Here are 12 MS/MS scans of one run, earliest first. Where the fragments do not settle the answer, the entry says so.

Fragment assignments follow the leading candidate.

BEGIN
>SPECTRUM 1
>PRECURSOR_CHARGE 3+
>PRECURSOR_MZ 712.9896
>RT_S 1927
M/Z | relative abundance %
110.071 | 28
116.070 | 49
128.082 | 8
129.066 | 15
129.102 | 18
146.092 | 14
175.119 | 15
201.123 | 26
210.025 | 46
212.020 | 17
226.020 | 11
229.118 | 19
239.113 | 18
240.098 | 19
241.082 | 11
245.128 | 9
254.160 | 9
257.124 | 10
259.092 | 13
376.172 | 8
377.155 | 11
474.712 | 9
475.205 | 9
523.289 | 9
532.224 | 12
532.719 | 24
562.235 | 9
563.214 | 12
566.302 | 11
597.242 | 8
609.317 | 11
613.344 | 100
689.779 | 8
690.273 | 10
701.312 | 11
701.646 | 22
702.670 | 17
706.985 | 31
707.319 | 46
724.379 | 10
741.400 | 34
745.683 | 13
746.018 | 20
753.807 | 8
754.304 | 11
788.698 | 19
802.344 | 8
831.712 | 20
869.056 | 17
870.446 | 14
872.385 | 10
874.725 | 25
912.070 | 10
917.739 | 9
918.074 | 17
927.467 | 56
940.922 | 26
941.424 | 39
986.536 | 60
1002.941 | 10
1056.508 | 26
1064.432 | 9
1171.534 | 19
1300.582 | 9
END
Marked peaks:
mz,ion
116.070,y(1)
613.344,y(5)
741.400,y(6)
870.446,y(7)
927.467,y(8)
1056.508,y(9)
1171.534,y(10)
1300.582,y(11)
872.385,y(15)++
940.922,y(16)++
257.124,b(2)
245.128,y(2)-H2O
724.379,y(6)-NH3
239.113,b(2)-H2O
240.098,b(2)-NH3
376.172,b(3)-H2O
377.155,b(3)-NH3
562.235,b(5)-H2O
563.214,b(5)-NH3
474.712,b(8)-H2O++
475.205,b(8)-NH3++
1064.432,b(9)-NH3
532.224,b(9)-H2O++
532.719,b(9)-NH3++
597.242,b(10)-NH3++
689.779,b(12)-H2O++
690.273,b(12)-NH3++
753.807,b(13)-H2O++
754.304,b(13)-NH3++
1002.941,b(17)-NH3++
706.985,p-H2O+++
707.319,p-NH3+++
241.082,EE-H2O internal
254.160,PR internal
259.092,EE internal
110.071,immonium H
941.424,y(16)++ isotope
Shortlist:
* QQHGEKEEDEGEQPRPFP (99%)

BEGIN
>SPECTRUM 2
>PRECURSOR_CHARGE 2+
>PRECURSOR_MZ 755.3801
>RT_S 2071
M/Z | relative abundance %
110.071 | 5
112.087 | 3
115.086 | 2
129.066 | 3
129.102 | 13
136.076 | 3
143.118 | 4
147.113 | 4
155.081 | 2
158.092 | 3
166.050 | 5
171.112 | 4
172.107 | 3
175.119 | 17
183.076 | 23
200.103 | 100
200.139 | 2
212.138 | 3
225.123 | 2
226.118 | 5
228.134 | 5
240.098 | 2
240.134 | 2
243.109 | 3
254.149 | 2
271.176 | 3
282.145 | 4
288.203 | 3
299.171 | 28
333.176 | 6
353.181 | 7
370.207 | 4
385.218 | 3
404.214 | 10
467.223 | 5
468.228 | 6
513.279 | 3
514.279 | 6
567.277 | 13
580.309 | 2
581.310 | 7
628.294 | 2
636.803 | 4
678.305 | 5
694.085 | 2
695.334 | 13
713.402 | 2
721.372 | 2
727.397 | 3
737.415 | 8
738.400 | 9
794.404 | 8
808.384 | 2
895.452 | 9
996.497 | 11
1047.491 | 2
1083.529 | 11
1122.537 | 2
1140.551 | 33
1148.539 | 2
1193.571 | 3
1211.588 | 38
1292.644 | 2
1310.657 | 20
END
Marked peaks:
mz,ion
147.113,y(1)
333.176,y(3)
794.404,y(7)
895.452,y(8)
996.497,y(9)
1083.529,y(10)
1140.551,y(11)
1211.588,y(12)
228.134,b(2)
299.171,b(3)
370.207,b(4)
129.102,y(1)-H2O
1122.537,y(11)-H2O
1193.571,y(12)-H2O
282.145,b(3)-NH3
353.181,b(4)-NH3
200.139,a(2)
271.176,a(3)
200.103,AAG internal
136.076,immonium Y
Shortlist:
* AK(fo)AAGSTTAQYVGEK (85%)

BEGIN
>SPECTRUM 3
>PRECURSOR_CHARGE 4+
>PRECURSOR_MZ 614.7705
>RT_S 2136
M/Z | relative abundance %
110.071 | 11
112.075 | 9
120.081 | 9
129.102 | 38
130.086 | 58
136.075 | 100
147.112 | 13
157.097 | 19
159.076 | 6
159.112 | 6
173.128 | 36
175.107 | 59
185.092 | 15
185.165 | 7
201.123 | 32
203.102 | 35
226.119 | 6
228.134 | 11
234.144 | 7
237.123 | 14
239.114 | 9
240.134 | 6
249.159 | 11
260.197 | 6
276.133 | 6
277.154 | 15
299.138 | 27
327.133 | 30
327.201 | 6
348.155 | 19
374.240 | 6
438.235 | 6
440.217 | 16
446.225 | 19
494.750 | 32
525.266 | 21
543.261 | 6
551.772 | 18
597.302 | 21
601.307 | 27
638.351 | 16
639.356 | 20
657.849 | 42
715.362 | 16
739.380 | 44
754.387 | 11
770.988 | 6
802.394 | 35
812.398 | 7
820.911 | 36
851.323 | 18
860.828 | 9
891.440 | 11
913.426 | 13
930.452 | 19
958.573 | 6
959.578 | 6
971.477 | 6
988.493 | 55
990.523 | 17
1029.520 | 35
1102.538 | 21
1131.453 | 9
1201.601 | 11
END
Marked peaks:
mz,ion
147.112,y(1)
234.144,y(2)
438.235,y(4)
525.266,y(5)
638.351,y(6)
1131.453,b(9)
129.102,y(1)-H2O
130.086,y(1)-NH3
240.134,b(2)-NH3
120.081,b(2)-H2O++
851.323,b(15)-H2O++
110.071,immonium H
Shortlist:
* KQGQHQQEEEEEGGSVLSGFSK with a calcium ion in place of two protons (+37.947 Da); the site is not settled (40%)

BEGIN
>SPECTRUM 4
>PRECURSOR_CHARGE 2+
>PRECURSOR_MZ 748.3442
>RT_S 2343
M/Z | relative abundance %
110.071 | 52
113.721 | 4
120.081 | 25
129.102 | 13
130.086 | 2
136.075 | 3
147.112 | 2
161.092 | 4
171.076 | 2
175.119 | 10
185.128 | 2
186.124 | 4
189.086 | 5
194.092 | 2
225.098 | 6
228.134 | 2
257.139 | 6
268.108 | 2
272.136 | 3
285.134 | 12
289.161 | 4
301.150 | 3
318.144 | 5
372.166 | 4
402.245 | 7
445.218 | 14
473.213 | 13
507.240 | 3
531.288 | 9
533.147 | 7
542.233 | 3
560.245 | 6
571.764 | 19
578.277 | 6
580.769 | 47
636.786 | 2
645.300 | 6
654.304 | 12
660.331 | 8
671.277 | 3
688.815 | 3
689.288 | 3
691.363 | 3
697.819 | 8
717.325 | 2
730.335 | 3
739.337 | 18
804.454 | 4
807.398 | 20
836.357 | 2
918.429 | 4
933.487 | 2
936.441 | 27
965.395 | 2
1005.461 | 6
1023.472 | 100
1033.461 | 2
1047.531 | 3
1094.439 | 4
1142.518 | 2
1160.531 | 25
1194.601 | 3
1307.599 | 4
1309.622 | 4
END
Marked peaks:
mz,ion
175.119,y(1)
289.161,y(2)
402.245,y(3)
531.288,y(4)
660.331,y(5)
807.398,y(6)
936.441,y(7)
1023.472,y(8)
1160.531,y(9)
580.769,y(9)++
1307.599,y(10)
654.304,y(10)++
697.819,y(11)++
189.086,b(2)
473.213,b(4)
560.245,b(5)
689.288,b(6)
836.357,b(7)
965.395,b(8)
1094.439,b(9)
272.136,y(2)-NH3
918.429,y(7)-H2O
1005.461,y(8)-H2O
1142.518,y(9)-H2O
571.764,y(9)-H2O++
645.300,y(10)-H2O++
688.815,y(11)-H2O++
171.076,b(2)-H2O
318.144,b(3)-H2O
542.233,b(5)-H2O
671.277,b(6)-H2O
161.092,a(2)
445.218,a(4)
739.337,p-H2O++
225.098,HS internal
228.134,IN internal
257.139,FH-CO internal
285.134,FH internal
372.166,SFH internal
110.071,immonium H
120.081,immonium F
Shortlist:
* TSFHSEFEEINR (99%)

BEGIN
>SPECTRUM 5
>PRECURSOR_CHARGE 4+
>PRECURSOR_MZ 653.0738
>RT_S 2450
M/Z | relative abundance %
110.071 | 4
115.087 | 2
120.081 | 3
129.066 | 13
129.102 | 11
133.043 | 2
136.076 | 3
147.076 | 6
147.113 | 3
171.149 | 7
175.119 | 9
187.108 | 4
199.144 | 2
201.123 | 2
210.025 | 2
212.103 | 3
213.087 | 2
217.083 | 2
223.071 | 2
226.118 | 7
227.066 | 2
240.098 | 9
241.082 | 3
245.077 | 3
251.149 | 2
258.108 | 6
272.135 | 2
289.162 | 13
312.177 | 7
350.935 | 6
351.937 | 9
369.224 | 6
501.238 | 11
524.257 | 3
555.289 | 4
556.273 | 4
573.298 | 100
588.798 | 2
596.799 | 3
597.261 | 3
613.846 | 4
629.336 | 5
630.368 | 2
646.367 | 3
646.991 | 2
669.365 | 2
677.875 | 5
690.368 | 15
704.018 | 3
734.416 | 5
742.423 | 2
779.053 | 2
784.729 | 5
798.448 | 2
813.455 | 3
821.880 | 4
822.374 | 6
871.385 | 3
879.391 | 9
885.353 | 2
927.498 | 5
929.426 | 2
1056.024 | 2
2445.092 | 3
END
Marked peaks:
mz,ion
175.119,y(1)
289.162,y(2)
501.238,y(4)
629.336,y(5)
742.423,y(6)
813.455,y(7)
927.498,y(8)
613.846,y(10)++
677.875,y(11)++
734.416,y(12)++
798.448,y(13)++
784.729,y(19)+++
588.798,y(19)++++
258.108,b(2)
272.135,y(2)-NH3
669.365,y(11)-NH3++
240.098,b(2)-H2O
241.082,b(2)-NH3
597.261,PQQNE internal
133.043,immonium C(cam)
Shortlist:
* EQPQQNEC(cam)QIQK(cm)LNALKPDNR (70%)

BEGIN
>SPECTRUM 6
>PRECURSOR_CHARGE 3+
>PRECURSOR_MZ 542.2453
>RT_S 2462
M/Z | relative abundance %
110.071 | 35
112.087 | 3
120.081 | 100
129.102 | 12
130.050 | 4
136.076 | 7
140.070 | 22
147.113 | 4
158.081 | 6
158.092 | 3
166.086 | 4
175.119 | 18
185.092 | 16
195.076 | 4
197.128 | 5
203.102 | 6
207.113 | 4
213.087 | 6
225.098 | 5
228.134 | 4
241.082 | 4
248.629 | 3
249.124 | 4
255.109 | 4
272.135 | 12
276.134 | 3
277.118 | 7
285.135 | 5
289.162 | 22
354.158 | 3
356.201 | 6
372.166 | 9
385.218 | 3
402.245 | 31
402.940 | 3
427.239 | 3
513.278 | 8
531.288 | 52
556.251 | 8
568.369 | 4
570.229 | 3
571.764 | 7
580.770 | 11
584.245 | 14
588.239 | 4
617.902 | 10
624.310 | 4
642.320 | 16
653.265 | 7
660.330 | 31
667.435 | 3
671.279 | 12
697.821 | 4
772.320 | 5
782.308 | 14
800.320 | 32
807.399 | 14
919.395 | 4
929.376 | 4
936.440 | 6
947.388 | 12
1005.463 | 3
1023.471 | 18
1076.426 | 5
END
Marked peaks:
mz,ion
175.119,y(1)
289.162,y(2)
402.245,y(3)
531.288,y(4)
660.330,y(5)
807.399,y(6)
936.440,y(7)
1023.471,y(8)
580.770,y(9)++
697.821,y(11)++
158.092,y(1)-NH3
272.135,y(2)-NH3
385.218,y(3)-NH3
513.278,y(4)-H2O
642.320,y(5)-H2O
1005.463,y(8)-H2O
571.764,y(9)-H2O++
213.087,b(2)-H2O
584.245,b(5)-H2O
671.279,b(6)-H2O
800.320,b(7)-H2O
947.388,b(8)-H2O
1076.426,b(9)-H2O
203.102,a(2)
225.098,HS internal
228.134,IN internal
249.124,EF-CO internal
277.118,EF internal
285.135,FH internal
354.158,SFH-H2O internal
372.166,SFH internal
110.071,immonium H
112.087,immonium R-NH3
120.081,immonium F
Shortlist:
* ETSFHSEFEEINR (99%)

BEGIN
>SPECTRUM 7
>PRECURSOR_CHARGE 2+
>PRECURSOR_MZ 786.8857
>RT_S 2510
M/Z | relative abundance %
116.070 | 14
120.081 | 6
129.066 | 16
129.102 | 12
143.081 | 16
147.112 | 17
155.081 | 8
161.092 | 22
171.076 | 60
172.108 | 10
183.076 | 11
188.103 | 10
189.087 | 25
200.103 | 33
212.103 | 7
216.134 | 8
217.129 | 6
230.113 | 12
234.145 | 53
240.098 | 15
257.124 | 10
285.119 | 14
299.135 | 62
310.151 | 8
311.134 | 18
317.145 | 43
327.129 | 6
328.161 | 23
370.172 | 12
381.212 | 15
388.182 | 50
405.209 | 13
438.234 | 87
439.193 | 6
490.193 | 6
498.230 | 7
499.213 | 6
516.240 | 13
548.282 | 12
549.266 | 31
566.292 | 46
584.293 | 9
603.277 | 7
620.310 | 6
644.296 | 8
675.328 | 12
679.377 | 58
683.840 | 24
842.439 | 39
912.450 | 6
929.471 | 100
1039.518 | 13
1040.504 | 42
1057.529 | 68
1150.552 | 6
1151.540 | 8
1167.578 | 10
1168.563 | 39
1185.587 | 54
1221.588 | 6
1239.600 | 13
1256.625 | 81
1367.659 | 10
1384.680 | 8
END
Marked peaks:
mz,ion
147.112,y(1)
234.145,y(2)
381.212,y(3)
438.234,y(4)
566.292,y(5)
679.377,y(6)
842.439,y(7)
929.471,y(8)
1057.529,y(9)
1185.587,y(10)
1256.625,y(11)
1384.680,y(12)
189.087,b(2)
317.145,b(3)
388.182,b(4)
516.240,b(5)
644.296,b(6)
129.102,y(1)-H2O
216.134,y(2)-H2O
548.282,y(5)-H2O
549.266,y(5)-NH3
912.450,y(8)-NH3
1039.518,y(9)-H2O
1040.504,y(9)-NH3
1167.578,y(10)-H2O
1168.563,y(10)-NH3
584.293,y(10)-H2O++
1239.600,y(11)-NH3
1367.659,y(12)-NH3
683.840,y(12)-H2O++
171.076,b(2)-H2O
299.135,b(3)-H2O
370.172,b(4)-H2O
498.230,b(5)-H2O
499.213,b(5)-NH3
161.092,a(2)
172.108,QA-CO internal
200.103,QA internal
212.103,TQ-H2O internal
230.113,TQ internal
257.124,QQ internal
328.161,QAQ internal
405.209,YLQ internal
120.081,immonium F
Shortlist:
* STQAQQSYLQGFSK (99%)

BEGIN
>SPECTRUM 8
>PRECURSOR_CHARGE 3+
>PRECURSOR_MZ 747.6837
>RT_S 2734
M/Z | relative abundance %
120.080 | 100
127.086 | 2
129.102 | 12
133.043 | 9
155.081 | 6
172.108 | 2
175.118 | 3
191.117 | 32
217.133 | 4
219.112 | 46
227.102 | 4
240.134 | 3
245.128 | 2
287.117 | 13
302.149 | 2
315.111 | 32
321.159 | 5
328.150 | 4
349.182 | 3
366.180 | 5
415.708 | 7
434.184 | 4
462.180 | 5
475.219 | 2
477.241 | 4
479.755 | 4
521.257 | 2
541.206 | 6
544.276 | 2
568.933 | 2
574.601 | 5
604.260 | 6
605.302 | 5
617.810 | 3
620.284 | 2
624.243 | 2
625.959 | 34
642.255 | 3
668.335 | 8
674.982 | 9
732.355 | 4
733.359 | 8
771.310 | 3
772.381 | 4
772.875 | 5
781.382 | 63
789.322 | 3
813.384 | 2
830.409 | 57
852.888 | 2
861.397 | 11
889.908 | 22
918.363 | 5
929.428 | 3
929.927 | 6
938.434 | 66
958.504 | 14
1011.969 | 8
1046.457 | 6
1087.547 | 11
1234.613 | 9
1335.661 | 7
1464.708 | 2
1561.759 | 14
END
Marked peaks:
mz,ion
175.118,y(1)
349.182,y(3)
477.241,y(4)
605.302,y(5)
733.359,y(6)
830.409,y(7)
415.708,y(7)++
958.504,y(8)
479.755,y(8)++
1087.547,y(9)
544.276,y(9)++
1234.613,y(10)
617.810,y(10)++
1335.661,y(11)
668.335,y(11)++
1464.708,y(12)
1561.759,y(13)
781.382,y(13)++
861.397,y(14)++
889.908,y(15)++
938.434,y(16)++
625.959,y(16)+++
1011.969,y(17)++
674.982,y(17)+++
219.112,b(2)
366.180,b(3)
813.384,y(7)-NH3
772.381,y(13)-H2O++
772.875,y(13)-NH3++
852.888,y(14)-NH3++
929.428,y(16)-H2O++
929.927,y(16)-NH3++
191.117,a(2)
127.086,PG-CO internal
155.081,PG internal
217.133,FP-CO internal
227.102,PE internal
245.128,FP internal
302.149,FPG internal
315.111,PGC(cam) internal
328.150,PET internal
462.180,FPGC(cam) internal
475.219,PETF internal
541.206,PGC(cam)PE internal
604.260,PETFE internal
642.255,PGC(cam)PET internal
732.355,PETFEK internal
120.080,immonium F
133.043,immonium C(cam)
Shortlist:
* FAFPGC(cam)PETFEKPQQQSSR (99%)

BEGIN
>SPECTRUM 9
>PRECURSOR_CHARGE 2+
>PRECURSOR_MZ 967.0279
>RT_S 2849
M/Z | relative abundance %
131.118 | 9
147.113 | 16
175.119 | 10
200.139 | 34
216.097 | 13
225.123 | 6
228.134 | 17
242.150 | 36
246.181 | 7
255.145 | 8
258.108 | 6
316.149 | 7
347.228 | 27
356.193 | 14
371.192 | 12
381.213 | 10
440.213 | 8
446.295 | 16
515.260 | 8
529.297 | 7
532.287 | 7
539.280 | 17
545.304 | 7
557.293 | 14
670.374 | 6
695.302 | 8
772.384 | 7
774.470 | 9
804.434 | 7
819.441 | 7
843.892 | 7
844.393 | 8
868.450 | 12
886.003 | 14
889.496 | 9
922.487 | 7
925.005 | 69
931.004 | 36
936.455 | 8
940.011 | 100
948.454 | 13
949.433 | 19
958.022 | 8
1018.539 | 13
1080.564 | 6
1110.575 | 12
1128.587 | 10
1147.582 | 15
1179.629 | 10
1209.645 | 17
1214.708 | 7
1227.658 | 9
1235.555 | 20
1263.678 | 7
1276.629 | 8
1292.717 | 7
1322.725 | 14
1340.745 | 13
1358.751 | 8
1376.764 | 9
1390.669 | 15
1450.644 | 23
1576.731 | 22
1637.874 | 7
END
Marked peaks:
mz,ion
175.119,y(1)
545.304,y(4)
922.487,y(6)
1263.678,y(9)
1376.764,y(10)
242.150,b(2)
371.192,b(3)
557.293,b(5)
670.374,b(6)
1018.539,y(7)-NH3
1147.582,y(8)-NH3
1358.751,y(10)-H2O
225.123,b(2)-NH3
440.213,b(4)-H2O
539.280,b(5)-H2O
529.297,a(5)
958.022,p-H2O++
Shortlist:
* LQESVIVEISK(hex)EQIR (85%)

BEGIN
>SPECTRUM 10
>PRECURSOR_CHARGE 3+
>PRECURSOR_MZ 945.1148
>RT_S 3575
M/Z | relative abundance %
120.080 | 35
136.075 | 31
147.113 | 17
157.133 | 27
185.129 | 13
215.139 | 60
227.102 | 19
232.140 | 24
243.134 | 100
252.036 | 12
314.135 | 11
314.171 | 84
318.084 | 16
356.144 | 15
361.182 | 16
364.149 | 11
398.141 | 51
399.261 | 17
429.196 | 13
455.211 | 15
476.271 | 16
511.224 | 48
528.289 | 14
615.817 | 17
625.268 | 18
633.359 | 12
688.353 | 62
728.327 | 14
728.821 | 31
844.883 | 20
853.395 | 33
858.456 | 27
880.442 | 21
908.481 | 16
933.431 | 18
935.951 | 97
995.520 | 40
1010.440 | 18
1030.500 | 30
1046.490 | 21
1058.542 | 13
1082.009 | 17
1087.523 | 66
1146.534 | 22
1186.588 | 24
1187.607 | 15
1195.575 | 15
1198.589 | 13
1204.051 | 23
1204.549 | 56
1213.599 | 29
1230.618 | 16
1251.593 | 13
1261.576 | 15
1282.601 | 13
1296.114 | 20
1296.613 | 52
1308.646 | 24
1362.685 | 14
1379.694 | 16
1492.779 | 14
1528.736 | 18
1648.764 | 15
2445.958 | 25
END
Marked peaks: no assignments
Shortlist: none found

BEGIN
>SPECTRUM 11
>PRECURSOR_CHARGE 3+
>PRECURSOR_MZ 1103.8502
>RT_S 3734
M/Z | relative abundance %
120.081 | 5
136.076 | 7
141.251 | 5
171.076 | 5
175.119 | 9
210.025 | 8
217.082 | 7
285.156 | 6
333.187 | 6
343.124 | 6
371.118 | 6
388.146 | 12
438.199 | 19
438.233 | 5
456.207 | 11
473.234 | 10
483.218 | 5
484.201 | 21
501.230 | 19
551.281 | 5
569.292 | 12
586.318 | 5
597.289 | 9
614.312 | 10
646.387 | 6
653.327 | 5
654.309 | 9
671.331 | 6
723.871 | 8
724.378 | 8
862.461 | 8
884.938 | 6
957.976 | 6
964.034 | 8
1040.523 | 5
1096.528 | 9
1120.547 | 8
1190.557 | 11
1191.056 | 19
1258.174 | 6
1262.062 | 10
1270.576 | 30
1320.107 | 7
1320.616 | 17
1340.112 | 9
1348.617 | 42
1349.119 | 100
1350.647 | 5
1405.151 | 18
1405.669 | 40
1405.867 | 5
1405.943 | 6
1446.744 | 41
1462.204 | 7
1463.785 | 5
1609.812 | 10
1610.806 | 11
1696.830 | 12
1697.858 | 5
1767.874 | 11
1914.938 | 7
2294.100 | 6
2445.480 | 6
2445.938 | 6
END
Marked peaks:
mz,ion
175.119,y(1)
333.187,y(3)
646.387,y(6)
862.461,y(8)
1120.547,y(10)
1446.744,y(13)
723.871,y(13)++
1609.812,y(14)
1696.830,y(15)
1767.874,y(16)
1914.938,y(17)
957.976,y(17)++
1096.528,y(19)++
1190.557,y(21)++
1270.576,y(22)++
1320.107,y(23)++
1348.617,y(24)++
1405.151,y(25)++
217.082,b(2)
388.146,b(4)
501.230,b(5)
614.312,b(6)
671.331,b(7)
1262.062,y(22)-NH3++
1340.112,y(24)-NH3++
371.118,b(4)-NH3
483.218,b(5)-H2O
484.201,b(5)-NH3
597.289,b(6)-NH3
653.327,b(7)-H2O
654.309,b(7)-NH3
473.234,a(5)
586.318,a(6)
285.156,GNL internal
120.081,immonium F
136.076,immonium Y
724.378,y(13)++ isotope
1191.056,y(21)++ isotope
1320.616,y(23)++ isotope
1349.119,y(24)++ isotope
1610.806,y(14) isotope
Shortlist:
* N(deam)TGNLLGVC(cam)GMNYFASYPTKEESETLVSAR (50%)
* NTGN(deam)LLGVC(cam)GMNYFASYPTKEESETLVSAR (35%)

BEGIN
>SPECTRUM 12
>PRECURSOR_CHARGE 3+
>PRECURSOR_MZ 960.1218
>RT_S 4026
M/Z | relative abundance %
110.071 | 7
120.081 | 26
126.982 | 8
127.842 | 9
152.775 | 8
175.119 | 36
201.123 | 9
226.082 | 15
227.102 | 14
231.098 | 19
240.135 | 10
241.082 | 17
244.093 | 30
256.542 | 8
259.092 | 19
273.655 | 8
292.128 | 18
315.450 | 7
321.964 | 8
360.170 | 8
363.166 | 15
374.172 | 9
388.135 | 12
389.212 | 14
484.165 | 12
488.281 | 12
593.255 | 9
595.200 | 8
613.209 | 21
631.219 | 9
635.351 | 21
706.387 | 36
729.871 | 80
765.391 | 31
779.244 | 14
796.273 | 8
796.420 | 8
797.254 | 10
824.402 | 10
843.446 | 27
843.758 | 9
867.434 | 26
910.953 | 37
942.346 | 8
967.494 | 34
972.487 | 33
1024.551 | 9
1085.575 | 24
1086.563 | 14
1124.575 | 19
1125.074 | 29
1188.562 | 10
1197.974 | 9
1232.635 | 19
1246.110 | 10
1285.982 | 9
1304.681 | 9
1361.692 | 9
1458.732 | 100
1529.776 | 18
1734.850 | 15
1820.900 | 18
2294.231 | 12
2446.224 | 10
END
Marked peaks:
mz,ion
175.119,y(1)
389.212,y(3)
488.281,y(4)
635.351,y(5)
706.387,y(6)
843.446,y(7)
972.487,y(8)
1085.575,y(9)
1232.635,y(10)
1361.692,y(11)
1458.732,y(12)
729.871,y(12)++
1529.776,y(13)
765.391,y(13)++
867.434,y(15)++
1820.900,y(16)
910.953,y(16)++
967.494,y(17)++
1124.575,y(21)++
1246.110,y(23)++
259.092,b(2)
388.135,b(3)
631.219,b(5)
241.082,b(2)-H2O
484.165,b(4)-H2O
613.209,b(5)-H2O
231.098,a(2)
201.123,SI internal
226.082,EN-H2O internal
227.102,PE internal
244.093,EN internal
292.128,SGF internal
363.166,SGFA internal
374.172,PEF internal
110.071,immonium H
120.081,immonium F
1125.074,y(21)++ isotope
Shortlist:
* EEENEGGSILSGFAPEFLEHAFVVDR (99%)

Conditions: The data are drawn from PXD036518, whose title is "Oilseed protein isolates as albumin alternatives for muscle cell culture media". The sample: organism: Glycine max; material: soybean protein isolate; extract: alkaline extraction, acid precipitation, soluble at pH 7.2, ultrafiltration 3 kDa. Peptides were generated by digestion with trypsin. Instrument: Orbitrap Exploris 480; fragmentation: HCD.